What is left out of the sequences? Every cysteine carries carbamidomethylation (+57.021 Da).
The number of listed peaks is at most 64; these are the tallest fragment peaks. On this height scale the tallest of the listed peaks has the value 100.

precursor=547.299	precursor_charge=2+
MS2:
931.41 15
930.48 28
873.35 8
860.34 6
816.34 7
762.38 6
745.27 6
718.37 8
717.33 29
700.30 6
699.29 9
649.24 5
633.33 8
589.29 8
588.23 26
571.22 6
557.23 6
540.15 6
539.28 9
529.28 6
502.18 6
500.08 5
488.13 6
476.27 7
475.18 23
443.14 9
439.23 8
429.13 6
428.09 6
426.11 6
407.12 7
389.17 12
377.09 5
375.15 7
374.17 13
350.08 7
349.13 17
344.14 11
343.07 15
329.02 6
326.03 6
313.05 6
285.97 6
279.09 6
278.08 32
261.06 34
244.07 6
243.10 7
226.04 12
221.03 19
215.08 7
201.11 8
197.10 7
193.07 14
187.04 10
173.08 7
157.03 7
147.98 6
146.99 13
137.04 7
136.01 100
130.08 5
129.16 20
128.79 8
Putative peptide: YGGVEITINK
Confidence in the match: near certain, 99%
Alternative assignments: none
Formula: C49H80N12O16; Share of listed intensity explained: 44%; Cleavages seen: 9 of 9; From protein: 4-diphosphocytidyl-2-C-methyl-D-erythritol kinase (ispE, Q10VR1); Taxon: Trichodesmium erythraeum
What each peak is: 146.99 [y1] | 193.07 [a2] | 221.03 [b2] | 243.10 [y2-H2O] | 261.06 [y2] | 278.08 [b3] | 349.13 [a4] | 374.17 [y3] | 377.09 [b4] | 475.18 [y4] | 476.27 [y4 isotope] | 488.13 [b5-H2O] | 571.22 [y5-NH3] | 588.23 [y5] | 589.29 [y5 isotope] | 699.29 [y6-H2O] | 717.33 [y6] | 718.37 [y6 isotope] | 873.35 [y8] | 930.48 [y9] | 931.41 [y9 isotope]

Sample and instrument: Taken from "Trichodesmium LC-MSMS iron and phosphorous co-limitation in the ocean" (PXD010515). Source organism: Trichodesmium erythraeum IMS101. Sample details: strain: IMS101. Protease for the digest: trypsin. Spectrometer: Orbitrap Fusion. Fragments were measured at unit resolution, so match them within 0.5 m/z.